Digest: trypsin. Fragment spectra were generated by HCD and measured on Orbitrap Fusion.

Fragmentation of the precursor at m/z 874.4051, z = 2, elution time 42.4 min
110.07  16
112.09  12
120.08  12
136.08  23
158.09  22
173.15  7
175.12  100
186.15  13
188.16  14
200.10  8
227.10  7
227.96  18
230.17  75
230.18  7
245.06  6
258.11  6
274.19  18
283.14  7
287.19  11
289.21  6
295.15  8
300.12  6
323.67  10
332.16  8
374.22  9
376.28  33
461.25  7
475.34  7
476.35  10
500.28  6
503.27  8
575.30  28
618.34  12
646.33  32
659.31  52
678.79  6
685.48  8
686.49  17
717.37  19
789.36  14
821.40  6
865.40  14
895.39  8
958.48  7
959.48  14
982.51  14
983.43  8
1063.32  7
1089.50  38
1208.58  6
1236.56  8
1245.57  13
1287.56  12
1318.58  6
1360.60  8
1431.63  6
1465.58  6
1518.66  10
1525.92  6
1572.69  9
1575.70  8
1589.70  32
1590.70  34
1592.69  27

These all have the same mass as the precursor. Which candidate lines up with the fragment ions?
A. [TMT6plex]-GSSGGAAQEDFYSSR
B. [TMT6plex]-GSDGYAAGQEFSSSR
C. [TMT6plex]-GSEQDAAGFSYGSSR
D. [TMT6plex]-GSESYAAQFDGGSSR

Final answer: A, [TMT6plex]-GSSGGAAQEDFYSSR. Matched b and y ions stand at 11 for A, 3 for B, 5 for C and 5 for D.

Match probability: 0.99
Annotated peaks: 112.09 (immonium R-NH3); 120.08 (immonium F); 136.08 (immonium Y); 158.09 (y1-NH3); 175.12 (y1); 200.10 (int. AQ); 230.17 (intact tag); 258.11 (int. QE); 287.19 (b1); 332.16 (y3-NH3); 374.22 (b2); 461.25 (b3); 575.30 (b5); 618.34 (a6); 646.33 (b6); 659.31 (y5); 678.79 (y13-H2O 2+); 717.37 (b7); 865.40 (precursor-H2O 2+); 1089.50 (b10); 1208.58 (a11); 1236.56 (b11); 1287.56 (y12)